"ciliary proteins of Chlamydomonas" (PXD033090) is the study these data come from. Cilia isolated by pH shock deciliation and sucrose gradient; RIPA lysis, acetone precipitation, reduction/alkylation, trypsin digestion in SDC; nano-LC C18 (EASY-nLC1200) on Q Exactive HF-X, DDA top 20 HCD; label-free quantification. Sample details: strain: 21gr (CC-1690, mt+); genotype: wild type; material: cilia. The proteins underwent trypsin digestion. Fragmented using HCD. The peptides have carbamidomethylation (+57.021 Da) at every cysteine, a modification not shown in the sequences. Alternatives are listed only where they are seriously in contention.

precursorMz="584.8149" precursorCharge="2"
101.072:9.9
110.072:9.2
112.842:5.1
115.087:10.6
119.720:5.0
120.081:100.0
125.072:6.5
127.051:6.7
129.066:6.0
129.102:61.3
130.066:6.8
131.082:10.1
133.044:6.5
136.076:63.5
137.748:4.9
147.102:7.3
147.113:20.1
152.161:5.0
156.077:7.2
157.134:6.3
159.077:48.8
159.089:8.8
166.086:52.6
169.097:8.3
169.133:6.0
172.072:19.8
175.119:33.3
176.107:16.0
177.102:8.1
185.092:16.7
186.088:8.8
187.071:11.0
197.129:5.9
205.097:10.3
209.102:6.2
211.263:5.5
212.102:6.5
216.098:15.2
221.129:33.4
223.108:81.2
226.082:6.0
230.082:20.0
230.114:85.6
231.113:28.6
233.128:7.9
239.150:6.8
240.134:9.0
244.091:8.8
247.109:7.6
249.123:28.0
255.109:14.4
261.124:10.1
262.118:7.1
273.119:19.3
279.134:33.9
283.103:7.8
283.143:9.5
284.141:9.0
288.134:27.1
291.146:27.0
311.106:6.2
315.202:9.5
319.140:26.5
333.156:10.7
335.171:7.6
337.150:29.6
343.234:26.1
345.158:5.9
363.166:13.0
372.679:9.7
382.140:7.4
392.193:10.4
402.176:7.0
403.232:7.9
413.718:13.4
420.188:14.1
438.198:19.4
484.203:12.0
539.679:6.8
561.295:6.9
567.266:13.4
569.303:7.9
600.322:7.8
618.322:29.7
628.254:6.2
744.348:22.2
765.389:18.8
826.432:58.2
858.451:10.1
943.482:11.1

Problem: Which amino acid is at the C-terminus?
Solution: The residue is lysine (K).

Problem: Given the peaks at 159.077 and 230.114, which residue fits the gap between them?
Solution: Observed difference: 71.037. Matching residue: alanine (A). Residue mass: 71.037.

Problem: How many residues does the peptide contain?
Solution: 12 amino acid residues.

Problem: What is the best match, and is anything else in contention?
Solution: TGALPEGAEPVK
ID confidence: almost certain
Competing matches: none found

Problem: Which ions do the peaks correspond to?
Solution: 230.114: b3, 129.102: y1-H2O, 826.432: y8, 159.077: b2, 343.234: y3, 147.113: y1, 413.718: y8^2+, 131.082: a2, 212.102: b3-H2O

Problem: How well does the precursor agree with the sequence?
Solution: theoretical_mz=584.8141; error=+1.4 ppm.

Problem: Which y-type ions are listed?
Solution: y1, y3 and y8.

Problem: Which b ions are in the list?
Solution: b2 and b3.

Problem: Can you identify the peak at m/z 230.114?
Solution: m/z 230.114 is labelled b3, which refers to the first 3 residues (TGA), charge 1+.